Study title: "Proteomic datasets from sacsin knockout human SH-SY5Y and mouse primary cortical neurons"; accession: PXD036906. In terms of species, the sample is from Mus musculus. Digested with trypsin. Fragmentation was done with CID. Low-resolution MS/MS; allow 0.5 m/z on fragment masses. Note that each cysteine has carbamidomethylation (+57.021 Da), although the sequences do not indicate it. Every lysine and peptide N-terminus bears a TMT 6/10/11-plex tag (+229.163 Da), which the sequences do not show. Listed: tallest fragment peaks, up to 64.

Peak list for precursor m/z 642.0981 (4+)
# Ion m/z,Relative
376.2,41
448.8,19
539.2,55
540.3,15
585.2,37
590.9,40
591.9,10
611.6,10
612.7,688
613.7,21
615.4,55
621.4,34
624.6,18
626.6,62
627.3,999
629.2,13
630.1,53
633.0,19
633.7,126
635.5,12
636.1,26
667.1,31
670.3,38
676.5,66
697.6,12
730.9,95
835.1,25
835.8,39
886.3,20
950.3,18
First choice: RSEPEPQILDFQTQQYK
P(correct): 90%
Precursor error: -0.3 ppm | Bonds covered: 2 of 16
Ion assignments:
  376.2 y1
  539.2 y2
  540.3 y2 isotope
  585.2 b3-NH3